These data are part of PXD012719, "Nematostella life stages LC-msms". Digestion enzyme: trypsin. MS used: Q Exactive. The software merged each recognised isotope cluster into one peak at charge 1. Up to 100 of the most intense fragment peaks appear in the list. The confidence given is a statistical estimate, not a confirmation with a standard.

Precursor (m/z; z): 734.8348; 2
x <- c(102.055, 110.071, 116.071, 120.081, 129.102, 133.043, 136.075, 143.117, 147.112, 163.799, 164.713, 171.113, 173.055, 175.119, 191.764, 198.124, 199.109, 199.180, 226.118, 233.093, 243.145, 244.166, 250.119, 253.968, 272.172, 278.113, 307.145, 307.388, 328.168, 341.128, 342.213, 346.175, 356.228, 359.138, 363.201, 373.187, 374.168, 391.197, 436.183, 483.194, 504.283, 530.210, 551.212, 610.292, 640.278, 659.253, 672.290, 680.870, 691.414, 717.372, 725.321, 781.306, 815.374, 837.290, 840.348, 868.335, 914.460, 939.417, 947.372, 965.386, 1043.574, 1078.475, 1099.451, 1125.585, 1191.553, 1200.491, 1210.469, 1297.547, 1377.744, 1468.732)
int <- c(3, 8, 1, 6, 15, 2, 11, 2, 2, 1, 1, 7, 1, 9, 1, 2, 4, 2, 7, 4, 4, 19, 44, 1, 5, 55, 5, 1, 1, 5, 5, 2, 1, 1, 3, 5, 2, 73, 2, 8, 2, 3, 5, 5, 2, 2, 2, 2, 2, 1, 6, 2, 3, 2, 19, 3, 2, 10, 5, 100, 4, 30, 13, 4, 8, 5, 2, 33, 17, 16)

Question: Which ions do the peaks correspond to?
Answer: 965.39 (y(8)); 391.20 (b(3)); 278.11 (b(2)); 250.12 (a(2)); 1078.48 (y(9)); 129.10 (y(1)-H2O); 136.08 (Y immonium); 483.19 (y(8)++); 1191.55 (y(10)); 373.19 (b(3)-H2O); 551.21 (y(4)); 307.15 (y(2)); 947.37 (y(8)-H2O); 363.20 (a(3)); 102.06 (E immonium); 868.34 (y(7)); 530.21 (internal PSTED); 504.28 (b(4)); 659.25 (internal PSTEDE); 133.04 (C(cam) immonium); 781.31 (y(6)); 147.11 (y(1)); 436.18 (y(3)); 374.17 (b(3)-NH3)

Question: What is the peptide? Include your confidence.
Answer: NYIIPSTEDEC[Carbamidomethyl]K
How sure: 99%

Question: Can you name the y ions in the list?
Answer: y1, y2, y3, y4, y6, y7, y8, y9 and y10.

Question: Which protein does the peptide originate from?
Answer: Protein DD3-3 (NEMVEDRAFT_v1g190366, A7SJ97), residues 231 to 242.